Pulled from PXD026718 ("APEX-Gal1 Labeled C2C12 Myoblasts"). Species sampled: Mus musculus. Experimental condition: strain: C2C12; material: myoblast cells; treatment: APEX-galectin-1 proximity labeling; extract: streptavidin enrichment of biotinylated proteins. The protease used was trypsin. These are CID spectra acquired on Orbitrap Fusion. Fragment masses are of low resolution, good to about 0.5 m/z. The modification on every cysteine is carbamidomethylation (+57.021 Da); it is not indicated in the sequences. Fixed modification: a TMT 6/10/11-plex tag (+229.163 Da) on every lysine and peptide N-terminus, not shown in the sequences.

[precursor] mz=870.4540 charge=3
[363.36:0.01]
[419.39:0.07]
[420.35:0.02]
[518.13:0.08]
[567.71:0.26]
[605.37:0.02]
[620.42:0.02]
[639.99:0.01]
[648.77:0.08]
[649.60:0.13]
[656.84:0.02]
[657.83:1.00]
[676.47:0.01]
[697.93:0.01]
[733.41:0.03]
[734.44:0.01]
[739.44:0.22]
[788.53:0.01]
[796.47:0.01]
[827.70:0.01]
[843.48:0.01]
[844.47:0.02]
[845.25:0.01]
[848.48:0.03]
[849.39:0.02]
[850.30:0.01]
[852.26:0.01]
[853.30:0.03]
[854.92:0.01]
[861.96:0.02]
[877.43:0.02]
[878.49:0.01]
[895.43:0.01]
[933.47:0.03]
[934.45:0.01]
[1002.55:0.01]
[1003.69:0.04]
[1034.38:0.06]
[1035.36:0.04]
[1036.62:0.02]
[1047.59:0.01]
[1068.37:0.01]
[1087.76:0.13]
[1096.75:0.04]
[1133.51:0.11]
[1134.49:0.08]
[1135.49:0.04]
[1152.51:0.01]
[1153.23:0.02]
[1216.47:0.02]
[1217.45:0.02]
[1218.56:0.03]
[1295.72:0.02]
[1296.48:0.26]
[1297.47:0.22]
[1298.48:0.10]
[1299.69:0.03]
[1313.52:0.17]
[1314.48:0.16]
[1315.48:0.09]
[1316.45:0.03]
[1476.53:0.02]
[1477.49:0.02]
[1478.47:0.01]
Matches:
- YQVLDGEVYPPSVEQASVLMR (99%)
Elemental formula: C114[13C]4H186N27[15N]O36S
Intensity explained: 63%
Protein match: Prostaglandin G/H synthase 1 (Ptgs1, P22437)
Measured neutral mass: 2608.340 Da
Peak annotations: y4 at 518.13; y8 at 933.47; y11 at 1216.47; y12 at 1313.52; y12++ at 657.83; y15++ at 853.30; b4 at 733.41; b5 at 848.48; b7 at 1034.38; b8 at 1133.51; b8++ at 567.71; b9 at 1296.48; a6 at 877.43; b4 M+1 at 734.44; y8 M+1 at 934.45; b7 M+1 at 1035.36; b8 M+1 at 1134.49; b9 M+1 at 1297.47; y12 M+1 at 1314.48